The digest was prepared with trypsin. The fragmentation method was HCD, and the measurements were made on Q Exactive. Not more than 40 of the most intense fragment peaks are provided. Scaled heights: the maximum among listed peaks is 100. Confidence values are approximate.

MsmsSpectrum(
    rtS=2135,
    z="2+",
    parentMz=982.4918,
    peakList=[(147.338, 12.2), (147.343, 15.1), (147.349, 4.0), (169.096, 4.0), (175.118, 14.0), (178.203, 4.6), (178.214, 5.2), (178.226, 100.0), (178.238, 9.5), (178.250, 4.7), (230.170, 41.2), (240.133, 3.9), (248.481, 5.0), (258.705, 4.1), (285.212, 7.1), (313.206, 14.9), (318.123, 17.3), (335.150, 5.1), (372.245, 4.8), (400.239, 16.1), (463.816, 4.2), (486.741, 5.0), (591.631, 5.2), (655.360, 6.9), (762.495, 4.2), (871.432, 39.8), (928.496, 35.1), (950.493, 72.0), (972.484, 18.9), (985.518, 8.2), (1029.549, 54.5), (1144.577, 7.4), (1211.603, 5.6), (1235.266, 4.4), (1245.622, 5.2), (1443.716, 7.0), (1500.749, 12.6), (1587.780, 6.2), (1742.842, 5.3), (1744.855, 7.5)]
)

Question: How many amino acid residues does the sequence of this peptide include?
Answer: Length: 16 residues.

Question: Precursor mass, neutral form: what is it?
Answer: 1962.969 Da [(m/z − 1.00728) × 2].

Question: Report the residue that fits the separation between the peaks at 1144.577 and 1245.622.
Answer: The interval measures 101.045 and matches threonine (T), residue mass 101.048.

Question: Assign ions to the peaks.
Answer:
175.118 → y1
230.170 → tag ion
240.133 → int PAA
318.123 → y2-NH3
335.150 → y2
400.239 → b2-CH4SO
655.360 → b5-CH4SO
871.432 → b7-CH4SO
928.496 → y8
950.493 → prec-CH4SO++
972.484 → b8-CH4SO
1029.549 → y9
1144.577 → y10
1211.603 → b11-CH4SO
1245.622 → y11
1443.716 → y13
1500.749 → y14
1587.780 → y15

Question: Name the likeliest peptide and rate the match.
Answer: [TMT6plex]-M[Oxidation]SGPTTDTPAAIQIC[Carbamidomethyl]R
Confidence: 99%

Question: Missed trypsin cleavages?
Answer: None were missed.

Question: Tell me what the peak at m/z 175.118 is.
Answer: Identity of m/z 175.118: y1 - the last residue (R), charge 1+.

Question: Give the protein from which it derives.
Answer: Isoform 1 of Cytosolic acyl coenzyme A thioester hydrolase (Acot7, Q64559-1), residues 1 to 16; number of other genes with the same peptide: 1.